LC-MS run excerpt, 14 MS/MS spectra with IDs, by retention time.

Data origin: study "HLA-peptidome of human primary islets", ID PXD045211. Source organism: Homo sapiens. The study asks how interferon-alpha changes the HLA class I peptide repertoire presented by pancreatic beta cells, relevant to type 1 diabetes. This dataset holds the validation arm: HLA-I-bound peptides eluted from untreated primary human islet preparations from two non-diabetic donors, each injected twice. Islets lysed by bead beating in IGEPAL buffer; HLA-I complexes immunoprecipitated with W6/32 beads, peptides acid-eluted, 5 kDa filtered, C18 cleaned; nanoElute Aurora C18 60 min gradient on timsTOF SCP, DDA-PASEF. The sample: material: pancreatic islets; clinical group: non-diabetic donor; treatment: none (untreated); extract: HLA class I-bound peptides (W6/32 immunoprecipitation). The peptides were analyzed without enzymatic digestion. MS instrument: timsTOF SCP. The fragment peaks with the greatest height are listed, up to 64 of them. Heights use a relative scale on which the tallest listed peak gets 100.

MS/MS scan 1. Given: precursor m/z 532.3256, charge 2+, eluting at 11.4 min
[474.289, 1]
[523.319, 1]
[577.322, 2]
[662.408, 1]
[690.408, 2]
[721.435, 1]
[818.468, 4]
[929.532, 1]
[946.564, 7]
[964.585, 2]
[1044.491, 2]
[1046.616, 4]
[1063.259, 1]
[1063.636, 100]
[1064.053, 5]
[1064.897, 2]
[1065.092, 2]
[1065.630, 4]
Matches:
- RSVPHLQKV [0.90]
Modified residues: none | Molecular formula: C47H82N16O12 | Residues the ladder does not order: R1-V3, P4-H5
Labelled peaks: 721.435 is y6; 577.322 is b5; 690.408 is b6; 818.468 is b7; 946.564 is b8; 929.532 is b8-NH3; 662.408 is a6; 523.319 is precursor-H2O²⁺; 1063.636 is precursor

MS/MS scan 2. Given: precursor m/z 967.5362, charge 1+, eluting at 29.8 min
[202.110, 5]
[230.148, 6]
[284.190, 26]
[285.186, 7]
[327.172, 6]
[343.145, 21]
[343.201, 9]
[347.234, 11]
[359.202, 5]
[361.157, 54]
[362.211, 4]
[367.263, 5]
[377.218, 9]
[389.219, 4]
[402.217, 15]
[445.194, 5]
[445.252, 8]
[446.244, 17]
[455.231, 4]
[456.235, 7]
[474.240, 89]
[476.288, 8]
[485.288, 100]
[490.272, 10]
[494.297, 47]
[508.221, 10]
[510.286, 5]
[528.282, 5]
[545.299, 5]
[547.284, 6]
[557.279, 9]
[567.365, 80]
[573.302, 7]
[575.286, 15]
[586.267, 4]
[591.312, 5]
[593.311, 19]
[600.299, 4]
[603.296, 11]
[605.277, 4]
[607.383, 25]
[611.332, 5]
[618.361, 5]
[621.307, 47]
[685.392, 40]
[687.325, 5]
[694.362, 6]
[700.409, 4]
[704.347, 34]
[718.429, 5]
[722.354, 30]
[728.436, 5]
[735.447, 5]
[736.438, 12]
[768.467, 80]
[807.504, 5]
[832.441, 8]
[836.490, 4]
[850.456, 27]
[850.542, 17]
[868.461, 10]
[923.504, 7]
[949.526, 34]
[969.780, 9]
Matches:
- MTQLFTKV [0.99]
Modified residues: none | Molecular formula: C44H74N10O12S | From protein: Hypoxia-inducible factor 1-alpha (HIF1A, Q16665) | Residues: 371-378 | Taxon: Homo sapiens | Residues the ladder does not order: none
Labelled peaks: 347.234 is y3; 494.297 is y4; 607.383 is y5; 735.447 is y6; 836.490 is y7; 361.157 is b3; 474.240 is b4; 621.307 is b5; 722.354 is b6; 850.456 is b7; 476.288 is y4-H2O; 718.429 is y6-NH3; 456.235 is b4-H2O; 603.296 is b5-H2O; 704.347 is b6-H2O; 832.441 is b7-H2O; 446.244 is a4; 593.311 is a5; 694.362 is a6; 949.526 is precursor-H2O; 230.148 is internal TK; 343.201 is internal TQL; 362.211 is internal LFT; 377.218 is internal FTK; 389.219 is internal QLF; 490.272 is internal TQLF

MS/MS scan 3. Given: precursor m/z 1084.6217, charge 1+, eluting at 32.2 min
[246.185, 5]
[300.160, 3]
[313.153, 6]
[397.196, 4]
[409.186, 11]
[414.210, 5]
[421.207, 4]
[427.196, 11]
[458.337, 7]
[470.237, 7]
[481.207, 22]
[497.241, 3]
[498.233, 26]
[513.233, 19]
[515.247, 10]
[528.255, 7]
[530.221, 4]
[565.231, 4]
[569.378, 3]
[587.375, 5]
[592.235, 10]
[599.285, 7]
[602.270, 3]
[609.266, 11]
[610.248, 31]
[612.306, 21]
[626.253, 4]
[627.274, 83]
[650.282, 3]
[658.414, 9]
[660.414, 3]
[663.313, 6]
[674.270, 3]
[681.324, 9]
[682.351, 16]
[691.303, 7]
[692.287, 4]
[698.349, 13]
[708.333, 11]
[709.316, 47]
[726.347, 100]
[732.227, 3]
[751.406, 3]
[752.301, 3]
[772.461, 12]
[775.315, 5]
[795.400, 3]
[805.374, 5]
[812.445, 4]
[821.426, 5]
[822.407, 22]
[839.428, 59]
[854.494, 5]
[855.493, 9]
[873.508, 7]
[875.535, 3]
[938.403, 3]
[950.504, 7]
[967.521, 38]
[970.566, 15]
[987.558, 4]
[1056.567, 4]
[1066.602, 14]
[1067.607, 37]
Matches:
- NPTNAEVLKV [0.99]
Modified residues: none | Molecular formula: C47H81N13O16 | Residues the ladder does not order: none
Labelled peaks: 246.185 is y2; 458.337 is y4; 587.375 is y5; 658.414 is y6; 772.461 is y7; 873.508 is y8; 970.566 is y9; 313.153 is b3; 427.196 is b4; 498.233 is b5; 627.274 is b6; 726.347 is b7; 839.428 is b8; 967.521 is b9; 569.378 is y5-H2O; 855.493 is y8-H2O; 481.207 is b5-NH3; 609.266 is b6-H2O; 610.248 is b6-NH3; 708.333 is b7-H2O; 709.316 is b7-NH3; 821.426 is b8-H2O; 822.407 is b8-NH3; 950.504 is b9-NH3; 470.237 is a5; 599.285 is a6; 698.349 is a7; 1066.602 is precursor-H2O; 300.160 is internal AEV; 513.233 is internal PTNAE; 612.306 is internal PTNAEV

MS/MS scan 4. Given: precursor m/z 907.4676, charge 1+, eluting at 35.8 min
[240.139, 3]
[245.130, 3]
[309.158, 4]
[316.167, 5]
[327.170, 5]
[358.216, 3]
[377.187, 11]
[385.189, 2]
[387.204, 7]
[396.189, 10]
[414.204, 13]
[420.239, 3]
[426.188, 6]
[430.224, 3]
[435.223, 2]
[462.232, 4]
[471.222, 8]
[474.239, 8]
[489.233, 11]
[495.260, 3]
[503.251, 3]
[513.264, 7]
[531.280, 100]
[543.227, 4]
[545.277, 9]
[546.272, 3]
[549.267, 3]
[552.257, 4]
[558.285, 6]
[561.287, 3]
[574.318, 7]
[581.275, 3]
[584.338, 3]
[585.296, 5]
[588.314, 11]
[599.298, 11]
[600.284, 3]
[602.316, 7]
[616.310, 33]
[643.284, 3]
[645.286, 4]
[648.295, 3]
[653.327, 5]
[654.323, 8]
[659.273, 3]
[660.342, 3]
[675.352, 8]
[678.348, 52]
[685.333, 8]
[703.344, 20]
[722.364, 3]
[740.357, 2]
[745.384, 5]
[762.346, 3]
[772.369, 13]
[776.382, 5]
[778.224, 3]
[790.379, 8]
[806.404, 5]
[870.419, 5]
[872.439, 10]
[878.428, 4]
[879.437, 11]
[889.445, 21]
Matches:
- TQFPAASSV [0.99]
Modified residues: none | Molecular formula: C40H62N10O14 | From protein: Msx2-interacting protein (SPEN, Q96T58) | Residues: 3323-3331 | Taxon: Homo sapiens | Residues the ladder does not order: none
Labelled peaks: 531.280 is y6; 678.348 is y7; 806.404 is y8; 377.187 is b3; 474.239 is b4; 545.277 is b5; 616.310 is b6; 703.344 is b7; 790.379 is b8; 513.264 is y6-H2O; 660.342 is y7-H2O; 599.298 is b6-NH3; 685.333 is b7-H2O; 772.369 is b8-H2O; 588.314 is a6; 675.352 is a7; 889.445 is precursor-H2O; 240.139 is internal PAA; 245.130 is internal FP; 316.167 is internal FPA; 327.170 is internal PAAS; 387.204 is internal FPAA; 414.204 is internal PAASS; 546.272 is b5+i

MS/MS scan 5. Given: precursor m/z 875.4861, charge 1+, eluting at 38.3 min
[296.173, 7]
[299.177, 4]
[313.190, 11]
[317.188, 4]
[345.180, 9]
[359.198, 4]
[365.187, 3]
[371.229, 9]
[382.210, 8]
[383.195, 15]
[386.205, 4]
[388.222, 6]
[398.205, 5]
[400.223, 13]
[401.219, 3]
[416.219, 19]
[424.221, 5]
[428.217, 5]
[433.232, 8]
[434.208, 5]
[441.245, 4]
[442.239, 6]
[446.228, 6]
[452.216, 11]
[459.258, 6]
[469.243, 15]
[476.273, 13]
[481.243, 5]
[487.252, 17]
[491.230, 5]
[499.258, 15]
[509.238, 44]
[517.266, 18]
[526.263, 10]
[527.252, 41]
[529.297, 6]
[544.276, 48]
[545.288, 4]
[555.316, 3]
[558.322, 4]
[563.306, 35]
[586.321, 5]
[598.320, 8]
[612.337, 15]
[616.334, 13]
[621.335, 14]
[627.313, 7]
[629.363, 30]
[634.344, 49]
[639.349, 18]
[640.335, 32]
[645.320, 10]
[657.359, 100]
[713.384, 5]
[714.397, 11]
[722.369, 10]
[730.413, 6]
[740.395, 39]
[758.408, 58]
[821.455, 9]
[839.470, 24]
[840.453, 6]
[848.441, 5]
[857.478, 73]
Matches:
- QIASSGLTV [0.99]
Modified residues: none | Molecular formula: C37H66N10O14 | From protein: Keratin, type I cytoskeletal 18 (KRT18, P05783) | Residues: 227-235 | Taxon: Homo sapiens | Residues the ladder does not order: Q1-I2
Labelled peaks: 476.273 is y5; 563.306 is y6; 634.344 is y7; 313.190 is b3; 400.223 is b4; 487.252 is b5; 544.276 is b6; 657.359 is b7; 758.408 is b8; 371.229 is y4-H2O; 616.334 is y7-H2O; 382.210 is b4-H2O; 383.195 is b4-NH3; 469.243 is b5-H2O; 526.263 is b6-H2O; 527.252 is b6-NH3; 639.349 is b7-H2O; 640.335 is b7-NH3; 740.395 is b8-H2O; 459.258 is a5; 629.363 is a7; 730.413 is a8; 857.478 is precursor-H2O; 345.180 is internal SSGL; 359.198 is internal IASS; 401.219 is b4+i; 545.288 is b6+i

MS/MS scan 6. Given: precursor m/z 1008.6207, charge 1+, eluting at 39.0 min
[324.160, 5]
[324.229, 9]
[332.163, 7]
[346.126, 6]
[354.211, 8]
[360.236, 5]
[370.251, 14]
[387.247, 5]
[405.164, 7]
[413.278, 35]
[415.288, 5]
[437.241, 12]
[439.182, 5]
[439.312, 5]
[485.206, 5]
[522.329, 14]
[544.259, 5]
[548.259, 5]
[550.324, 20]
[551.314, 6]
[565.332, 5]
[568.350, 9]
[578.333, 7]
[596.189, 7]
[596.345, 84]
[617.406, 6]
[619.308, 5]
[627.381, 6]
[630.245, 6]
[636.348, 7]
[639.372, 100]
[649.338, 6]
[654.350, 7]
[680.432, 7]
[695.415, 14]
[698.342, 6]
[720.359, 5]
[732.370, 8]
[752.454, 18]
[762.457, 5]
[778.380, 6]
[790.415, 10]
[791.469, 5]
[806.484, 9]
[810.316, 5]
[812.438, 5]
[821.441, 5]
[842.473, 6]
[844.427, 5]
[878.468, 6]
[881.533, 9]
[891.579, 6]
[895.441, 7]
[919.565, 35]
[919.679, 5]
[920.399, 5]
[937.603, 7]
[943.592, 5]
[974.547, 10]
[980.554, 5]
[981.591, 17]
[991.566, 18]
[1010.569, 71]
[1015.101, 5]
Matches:
- KQLPEPLLA [0.99]
Modified residues: none | Molecular formula: C47H81N11O13 | From protein: CCAAT/enhancer-binding protein beta (CEBPB, P17676) | Residues: 332-340 | Taxon: Homo sapiens | Residues the ladder does not order: K1-Q2, P4-E5, P6-L7
Labelled peaks: 413.278 is y4; 639.372 is y6; 752.454 is y7; 370.251 is b3; 596.345 is b5; 806.484 is b7; 919.565 is b8; 578.333 is b5-H2O; 568.350 is a5; 891.579 is a8; 991.566 is precursor-NH3; 324.160 is internal PEP; 324.229 is internal PLL; 437.241 is internal LPEP; 550.324 is internal PEPLL

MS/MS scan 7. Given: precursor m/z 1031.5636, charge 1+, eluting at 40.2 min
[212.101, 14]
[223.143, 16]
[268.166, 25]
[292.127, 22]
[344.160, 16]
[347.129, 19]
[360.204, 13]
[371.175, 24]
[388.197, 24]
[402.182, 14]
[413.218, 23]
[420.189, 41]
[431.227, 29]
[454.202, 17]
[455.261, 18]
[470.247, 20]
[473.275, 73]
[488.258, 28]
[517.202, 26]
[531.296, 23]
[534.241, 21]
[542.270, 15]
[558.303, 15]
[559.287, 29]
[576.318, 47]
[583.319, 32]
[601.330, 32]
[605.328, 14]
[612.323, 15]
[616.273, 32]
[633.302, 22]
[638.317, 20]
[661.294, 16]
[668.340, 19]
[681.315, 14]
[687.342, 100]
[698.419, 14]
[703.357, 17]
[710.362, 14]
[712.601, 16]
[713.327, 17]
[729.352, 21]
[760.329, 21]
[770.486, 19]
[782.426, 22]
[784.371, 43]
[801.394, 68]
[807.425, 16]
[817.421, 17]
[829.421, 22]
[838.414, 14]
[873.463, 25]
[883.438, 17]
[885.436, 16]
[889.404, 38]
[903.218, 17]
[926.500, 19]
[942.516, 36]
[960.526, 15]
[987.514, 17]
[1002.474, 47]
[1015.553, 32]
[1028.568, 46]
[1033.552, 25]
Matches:
- APVYQQNVL [0.99]
Modified residues: none | Molecular formula: C47H74N12O14 | From protein: Serine/threonine-protein kinase WNK2 (WNK2, Q9Y3S1) | Residues: 1298-1306 | Taxon: Homo sapiens | Residues the ladder does not order: P2-V3, V8-L9
Labelled peaks: 473.275 is y4; 601.330 is y5; 960.526 is y8; 268.166 is b3; 431.227 is b4; 559.287 is b5; 687.342 is b6; 801.394 is b7; 455.261 is y4-H2O; 413.218 is b4-H2O; 542.270 is b5-NH3; 784.371 is b7-NH3; 883.438 is b8-NH3; 531.296 is a5; 420.189 is internal YQQ; 488.258 is internal PVYQ

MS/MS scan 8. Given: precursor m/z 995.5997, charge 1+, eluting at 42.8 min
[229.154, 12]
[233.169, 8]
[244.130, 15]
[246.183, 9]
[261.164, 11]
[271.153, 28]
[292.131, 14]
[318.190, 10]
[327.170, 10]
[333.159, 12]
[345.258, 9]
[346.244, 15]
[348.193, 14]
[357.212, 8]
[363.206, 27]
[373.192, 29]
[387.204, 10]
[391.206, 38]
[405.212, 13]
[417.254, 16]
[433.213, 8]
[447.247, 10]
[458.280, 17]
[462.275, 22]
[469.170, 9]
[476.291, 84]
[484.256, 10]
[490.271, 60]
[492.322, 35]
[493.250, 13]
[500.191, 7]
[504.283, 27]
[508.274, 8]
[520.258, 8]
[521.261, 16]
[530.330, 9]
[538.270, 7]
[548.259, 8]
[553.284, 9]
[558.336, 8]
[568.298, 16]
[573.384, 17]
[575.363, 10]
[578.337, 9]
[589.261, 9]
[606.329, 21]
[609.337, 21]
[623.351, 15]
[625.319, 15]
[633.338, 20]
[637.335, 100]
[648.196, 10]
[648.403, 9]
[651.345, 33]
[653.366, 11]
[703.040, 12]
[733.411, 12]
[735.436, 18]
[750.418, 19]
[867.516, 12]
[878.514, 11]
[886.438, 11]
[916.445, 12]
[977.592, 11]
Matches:
- IFSGVFVKV [0.99]
Modified residues: none | Molecular formula: C50H78N10O11 | From protein: Ribosomal protein uL30-like (RPL7L1, Q6DKI1) | Residues: 124-132 | Taxon: Homo sapiens | Residues the ladder does not order: I1-F2
Labelled peaks: 246.183 is y2; 345.258 is y3; 492.322 is y4; 648.403 is y6; 735.436 is y7; 261.164 is b2; 348.193 is b3; 405.212 is b4; 504.283 is b5; 651.345 is b6; 750.418 is b7; 878.514 is b8; 387.204 is b4-H2O; 633.338 is b6-H2O; 233.169 is a2; 476.291 is a5; 623.351 is a6; 977.592 is precursor-H2O; 244.130 is internal SGV; 292.131 is internal FSG

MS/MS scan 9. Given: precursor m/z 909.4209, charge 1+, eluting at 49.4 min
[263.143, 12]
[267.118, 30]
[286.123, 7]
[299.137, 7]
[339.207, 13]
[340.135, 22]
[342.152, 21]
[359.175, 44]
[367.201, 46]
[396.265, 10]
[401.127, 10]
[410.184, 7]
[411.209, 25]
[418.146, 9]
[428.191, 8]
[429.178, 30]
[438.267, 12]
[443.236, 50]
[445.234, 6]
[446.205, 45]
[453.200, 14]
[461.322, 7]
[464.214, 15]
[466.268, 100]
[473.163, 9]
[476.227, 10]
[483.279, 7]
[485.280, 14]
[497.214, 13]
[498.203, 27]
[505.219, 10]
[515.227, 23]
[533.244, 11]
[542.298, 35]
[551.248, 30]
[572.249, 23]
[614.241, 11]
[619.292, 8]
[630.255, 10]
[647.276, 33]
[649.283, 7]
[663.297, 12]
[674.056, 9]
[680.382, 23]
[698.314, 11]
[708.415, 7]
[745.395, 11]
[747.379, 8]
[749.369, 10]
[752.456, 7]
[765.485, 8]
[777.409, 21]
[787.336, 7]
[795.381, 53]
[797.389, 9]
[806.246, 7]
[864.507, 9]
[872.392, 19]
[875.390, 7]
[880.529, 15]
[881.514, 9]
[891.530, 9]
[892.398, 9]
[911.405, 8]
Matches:
- NPFSSGGPF [0.99]
Modified residues: none | Molecular formula: C42H56N10O13 | From protein: DnaJ homolog subfamily C member 3 (DNAJC3, Q13217) | Residues: 489-497 | Taxon: Homo sapiens | Residues the ladder does not order: P8-F9
Labelled peaks: 263.143 is y2; 464.214 is y5; 551.248 is y6; 698.314 is y7; 795.381 is y8; 359.175 is b3; 446.205 is b4; 533.244 is b5; 647.276 is b7; 428.191 is b4-H2O; 429.178 is b4-NH3; 515.227 is b5-H2O; 572.249 is b6-H2O; 630.255 is b7-NH3; 619.292 is a7; 892.398 is precursor-NH3; 299.137 is internal SGGP

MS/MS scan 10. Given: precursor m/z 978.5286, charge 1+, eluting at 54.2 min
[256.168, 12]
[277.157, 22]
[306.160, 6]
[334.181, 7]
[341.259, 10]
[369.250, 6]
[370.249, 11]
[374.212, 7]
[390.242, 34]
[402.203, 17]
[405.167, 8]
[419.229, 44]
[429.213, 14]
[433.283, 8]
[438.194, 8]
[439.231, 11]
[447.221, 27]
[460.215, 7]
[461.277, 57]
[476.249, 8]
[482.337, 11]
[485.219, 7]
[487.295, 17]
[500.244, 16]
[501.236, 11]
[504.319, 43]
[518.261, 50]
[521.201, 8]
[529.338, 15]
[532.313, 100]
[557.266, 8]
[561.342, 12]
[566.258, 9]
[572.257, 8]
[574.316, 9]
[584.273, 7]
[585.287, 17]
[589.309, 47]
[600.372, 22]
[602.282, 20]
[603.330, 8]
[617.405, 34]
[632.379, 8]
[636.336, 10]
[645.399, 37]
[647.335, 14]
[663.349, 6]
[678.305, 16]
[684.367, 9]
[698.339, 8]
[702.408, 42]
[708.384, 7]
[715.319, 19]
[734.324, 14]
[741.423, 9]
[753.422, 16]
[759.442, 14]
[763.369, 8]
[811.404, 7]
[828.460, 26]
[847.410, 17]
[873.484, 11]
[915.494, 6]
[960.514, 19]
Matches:
- YLLAALGGNS [0.99]
Modified residues: none | Molecular formula: C44H71N11O14 | From protein: Large ribosomal subunit protein P2 (RPLP2, P05387) | Residues: 7-16 | Taxon: Homo sapiens | Residues the ladder does not order: Y1-L2
Labelled peaks: 447.221 is y5; 518.261 is y6; 277.157 is b2; 390.242 is b3; 461.277 is b4; 532.313 is b5; 645.399 is b6; 702.408 is b7; 759.442 is b8; 873.484 is b9; 429.213 is y5-H2O; 500.244 is y6-H2O; 501.236 is y6-NH3; 684.367 is y8-H2O; 741.423 is b8-H2O; 433.283 is a4; 504.319 is a5; 617.405 is a6; 960.514 is precursor-H2O; 256.168 is internal LAA; 369.250 is internal LLAA

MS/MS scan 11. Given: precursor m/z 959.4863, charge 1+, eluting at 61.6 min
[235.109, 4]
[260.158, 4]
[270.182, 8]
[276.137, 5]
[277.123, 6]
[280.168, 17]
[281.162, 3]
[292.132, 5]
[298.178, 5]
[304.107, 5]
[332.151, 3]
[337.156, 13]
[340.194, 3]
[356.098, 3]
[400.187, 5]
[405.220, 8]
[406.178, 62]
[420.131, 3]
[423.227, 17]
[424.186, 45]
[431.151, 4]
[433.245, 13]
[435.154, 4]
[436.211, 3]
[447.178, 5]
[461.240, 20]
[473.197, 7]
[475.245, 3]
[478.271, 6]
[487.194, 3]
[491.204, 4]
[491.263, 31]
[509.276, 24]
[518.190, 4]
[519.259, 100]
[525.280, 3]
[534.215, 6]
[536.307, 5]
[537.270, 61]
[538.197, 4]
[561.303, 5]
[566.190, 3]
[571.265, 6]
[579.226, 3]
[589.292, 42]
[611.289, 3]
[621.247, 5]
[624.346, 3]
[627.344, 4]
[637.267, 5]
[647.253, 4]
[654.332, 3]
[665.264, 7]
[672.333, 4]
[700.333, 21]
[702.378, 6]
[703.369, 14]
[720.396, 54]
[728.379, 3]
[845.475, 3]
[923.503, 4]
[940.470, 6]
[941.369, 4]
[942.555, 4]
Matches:
- [-17.0265]-QQPSLYQI [0.99]
Modified residues: cyclisation to pyroglutamate on the N-terminus | Molecular formula: C44H66N10O14 | From protein: Protein flightless-1 homolog (FLII, Q13045) | Residues: 1052-1059 | Taxon: Homo sapiens | Residues the ladder does not order: Q1-Q2, Q7-I8
Labelled peaks: 260.158 is y2; 423.227 is y3; 536.307 is y4; 720.396 is y6; 337.156 is b3; 424.186 is b4; 537.270 is b5; 700.333 is b6; 405.220 is y3-H2O; 702.378 is y6-H2O; 703.369 is y6-NH3; 406.178 is b4-H2O; 519.259 is b5-H2O; 509.276 is a5; 672.333 is a6; 280.168 is internal PSL-H2O; 292.132 is internal YQ; 298.178 is internal PSL; 461.240 is internal PSLY

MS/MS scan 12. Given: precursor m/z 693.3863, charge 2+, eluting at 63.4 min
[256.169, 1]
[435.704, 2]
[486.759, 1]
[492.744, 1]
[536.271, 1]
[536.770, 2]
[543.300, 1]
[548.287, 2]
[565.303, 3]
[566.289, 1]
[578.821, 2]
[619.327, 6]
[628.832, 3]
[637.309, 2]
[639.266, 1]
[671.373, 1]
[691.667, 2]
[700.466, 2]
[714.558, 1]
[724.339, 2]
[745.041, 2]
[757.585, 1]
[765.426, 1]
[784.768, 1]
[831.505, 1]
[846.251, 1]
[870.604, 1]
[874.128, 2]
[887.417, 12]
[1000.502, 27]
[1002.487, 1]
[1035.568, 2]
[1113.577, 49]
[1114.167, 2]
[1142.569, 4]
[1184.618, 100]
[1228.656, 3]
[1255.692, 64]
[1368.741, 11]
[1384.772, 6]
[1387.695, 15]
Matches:
- M[+15.9949]RYVASYLLAAL-[-0.9840] [0.99]
Modified residues: oxidation on M1 and amidation on the C-terminus | Molecular formula: C64H104N16O16S | From protein: Large ribosomal subunit protein P2 (RPLP2, P05387) | Residues: 1-12 | Taxon: Homo sapiens | Residues the ladder does not order: M1-V4
Labelled peaks: 566.289 is b4; 637.309 is b5; 724.339 is b6; 887.417 is b7; 1000.502 is b8; 1113.577 is b9; 1184.618 is b10; 1255.692 is b11; 435.704 is b7-NH3²⁺; 548.287 is b9-H2O²⁺; 619.327 is b11-H2O²⁺; 256.169 is internal LAA

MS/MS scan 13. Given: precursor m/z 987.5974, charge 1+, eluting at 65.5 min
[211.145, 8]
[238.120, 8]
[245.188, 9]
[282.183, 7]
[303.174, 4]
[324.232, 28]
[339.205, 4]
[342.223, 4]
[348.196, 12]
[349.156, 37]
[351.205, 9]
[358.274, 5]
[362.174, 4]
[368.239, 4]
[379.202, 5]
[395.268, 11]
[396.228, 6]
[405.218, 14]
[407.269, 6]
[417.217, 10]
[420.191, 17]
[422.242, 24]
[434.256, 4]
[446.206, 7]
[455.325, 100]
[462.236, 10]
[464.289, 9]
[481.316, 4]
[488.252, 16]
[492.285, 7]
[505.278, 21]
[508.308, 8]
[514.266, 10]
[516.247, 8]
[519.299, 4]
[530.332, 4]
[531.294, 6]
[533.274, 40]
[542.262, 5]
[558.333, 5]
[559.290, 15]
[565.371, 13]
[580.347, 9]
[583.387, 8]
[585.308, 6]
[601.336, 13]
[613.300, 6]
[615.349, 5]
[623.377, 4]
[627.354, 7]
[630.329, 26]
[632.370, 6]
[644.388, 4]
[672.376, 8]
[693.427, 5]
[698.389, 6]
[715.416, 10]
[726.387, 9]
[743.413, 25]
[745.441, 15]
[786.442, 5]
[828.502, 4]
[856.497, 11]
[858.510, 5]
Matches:
- ALYGQPLLL [0.98]
Modified residues: none | Molecular formula: C48H78N10O12 | From protein: Ubiquitin carboxyl-terminal hydrolase 4 (USP4, Q13107) | Residues: 599-607 | Taxon: Homo sapiens | Residues the ladder does not order: A1-Y3
Labelled peaks: 245.188 is y2; 358.274 is y3; 455.325 is y4; 583.387 is y5; 348.196 is b3; 405.218 is b4; 533.274 is b5; 630.329 is b6; 743.413 is b7; 856.497 is b8; 623.377 is y6-NH3; 786.442 is y7-NH3; 516.247 is b5-NH3; 613.300 is b6-NH3; 726.387 is b7-NH3; 505.278 is a5; 715.416 is a7; 828.502 is a8; 324.232 is internal PLL; 339.205 is internal QPL; 349.156 is internal YGQ; 396.228 is internal GQPL; 446.206 is internal YGQP; 462.236 is internal LYGQ

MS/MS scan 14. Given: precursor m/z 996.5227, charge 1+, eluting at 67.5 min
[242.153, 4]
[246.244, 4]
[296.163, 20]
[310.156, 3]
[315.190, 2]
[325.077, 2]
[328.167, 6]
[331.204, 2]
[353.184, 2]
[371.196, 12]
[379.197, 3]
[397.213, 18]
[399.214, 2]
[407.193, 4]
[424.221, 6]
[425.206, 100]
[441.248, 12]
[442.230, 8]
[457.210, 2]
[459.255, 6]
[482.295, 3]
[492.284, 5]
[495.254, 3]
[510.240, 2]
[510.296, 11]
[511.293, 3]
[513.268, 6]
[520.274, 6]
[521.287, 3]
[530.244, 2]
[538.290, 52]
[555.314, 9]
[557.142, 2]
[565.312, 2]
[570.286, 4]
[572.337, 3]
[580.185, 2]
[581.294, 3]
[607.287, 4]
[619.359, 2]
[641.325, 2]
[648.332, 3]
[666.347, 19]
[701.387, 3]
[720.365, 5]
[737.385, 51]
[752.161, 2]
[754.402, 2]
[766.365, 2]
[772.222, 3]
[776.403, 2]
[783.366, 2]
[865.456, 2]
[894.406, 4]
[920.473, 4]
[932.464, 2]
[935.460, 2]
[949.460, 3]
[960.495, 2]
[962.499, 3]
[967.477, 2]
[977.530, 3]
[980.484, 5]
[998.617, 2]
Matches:
- [-17.0265]-QIAELQAQI [0.90]
Modified residues: cyclisation to pyroglutamate on the N-terminus | Molecular formula: C44H73N11O15 | Residues the ladder does not order: Q1-A3
Labelled peaks: 331.204 is y3; 459.255 is y4; 572.337 is y5; 701.387 is y6; 296.163 is b3; 425.206 is b4; 538.290 is b5; 666.347 is b6; 737.385 is b7; 865.456 is b8; 242.153 is y2-H2O; 441.248 is y4-H2O; 442.230 is y4-NH3; 555.314 is y5-NH3; 754.402 is y7-H2O; 407.193 is b4-H2O; 520.274 is b5-H2O; 648.332 is b6-H2O; 720.365 is b7-NH3; 397.213 is a4; 510.296 is a5; 328.167 is internal QAQ; 353.184 is internal ELQ-H2O; 371.196 is internal ELQ; 511.293 is a5+i